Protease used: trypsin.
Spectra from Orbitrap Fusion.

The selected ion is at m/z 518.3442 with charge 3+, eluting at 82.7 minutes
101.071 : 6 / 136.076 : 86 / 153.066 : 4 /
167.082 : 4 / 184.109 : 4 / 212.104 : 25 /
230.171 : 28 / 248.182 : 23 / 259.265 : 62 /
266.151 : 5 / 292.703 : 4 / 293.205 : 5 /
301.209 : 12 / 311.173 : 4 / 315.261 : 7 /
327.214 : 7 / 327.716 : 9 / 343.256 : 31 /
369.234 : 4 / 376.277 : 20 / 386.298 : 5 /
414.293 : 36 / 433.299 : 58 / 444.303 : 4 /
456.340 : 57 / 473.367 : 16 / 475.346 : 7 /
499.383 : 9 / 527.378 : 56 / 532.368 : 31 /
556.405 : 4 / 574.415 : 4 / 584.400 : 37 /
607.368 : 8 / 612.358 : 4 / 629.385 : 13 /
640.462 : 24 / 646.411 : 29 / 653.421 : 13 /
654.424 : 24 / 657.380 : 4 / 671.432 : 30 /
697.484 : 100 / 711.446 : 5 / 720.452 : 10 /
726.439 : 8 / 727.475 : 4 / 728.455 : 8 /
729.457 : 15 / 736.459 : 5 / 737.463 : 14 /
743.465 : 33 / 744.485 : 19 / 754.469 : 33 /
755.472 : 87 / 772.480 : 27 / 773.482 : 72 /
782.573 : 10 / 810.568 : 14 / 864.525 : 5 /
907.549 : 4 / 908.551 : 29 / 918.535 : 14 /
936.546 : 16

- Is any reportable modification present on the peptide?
  Yes, it carries a TMT 6/10/11-plex tag on the N-terminus and a TMT 6/10/11-plex tag on K11.

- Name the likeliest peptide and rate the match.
  (+229.16)-ALIIGIPNVGK(+229.16) (confidence 0.99)

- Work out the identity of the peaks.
  230.17: intact tag | 301.21: b1 | 311.17: PNV internal | 376.28: y1 | 386.30: a2 | 414.29: b2 | 433.30: y2 | 499.38: a3 | 527.38: b3 | 532.37: y3 | 629.39: y4-17 | 640.46: b4 | 646.41: y4 | 697.48: b5 | 726.44: y5-17 | 743.47: y5 | 782.57: a6 | 810.57: b6